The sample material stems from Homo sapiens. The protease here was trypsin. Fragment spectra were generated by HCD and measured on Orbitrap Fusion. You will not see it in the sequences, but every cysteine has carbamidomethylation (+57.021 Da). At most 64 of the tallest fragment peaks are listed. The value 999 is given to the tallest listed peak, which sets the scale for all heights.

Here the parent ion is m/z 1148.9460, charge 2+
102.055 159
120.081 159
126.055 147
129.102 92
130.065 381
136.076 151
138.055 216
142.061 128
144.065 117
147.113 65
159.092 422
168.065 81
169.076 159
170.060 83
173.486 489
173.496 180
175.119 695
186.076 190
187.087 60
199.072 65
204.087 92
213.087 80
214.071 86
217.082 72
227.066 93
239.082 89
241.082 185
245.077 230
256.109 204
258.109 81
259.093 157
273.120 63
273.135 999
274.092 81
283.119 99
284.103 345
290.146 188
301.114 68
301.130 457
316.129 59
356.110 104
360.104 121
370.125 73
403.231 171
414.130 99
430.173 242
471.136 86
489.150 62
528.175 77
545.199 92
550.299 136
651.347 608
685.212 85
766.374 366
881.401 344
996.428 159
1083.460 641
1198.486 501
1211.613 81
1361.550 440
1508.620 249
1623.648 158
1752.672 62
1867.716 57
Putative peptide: NWEDEDFYDSDDDTFLDR
Est. probability: 0.98
Other contenders: none
Chemical formula: C99H129N23O41 | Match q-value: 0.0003 | From protein: Kanadaptin (SLC4A1AP, Q9BWU0) | Residues: 403-420 | Species: Homo sapiens
Matched peaks:
102.055,Imm-E
120.081,Imm-F
136.076,Imm-Y
159.092,Imm-W
175.119,y1
199.072,DT-H2O internal
217.082,DT internal
227.066,ED-H2O internal
245.077,ED internal
273.120,y2-NH3
273.135,a2
283.119,b2-H2O
284.103,b2-NH3
290.146,y2
301.130,b2
316.129,WE internal
360.104,DED internal
403.231,y3
430.173,b3
489.150,EDED internal
528.175,b4-NH3
545.199,b4
550.299,y4
651.347,y5
766.374,y6
881.401,y7
996.428,y8
1083.460,y9
1198.486,y10
1361.550,y11
1508.620,y12
1623.648,y13
1867.716,y15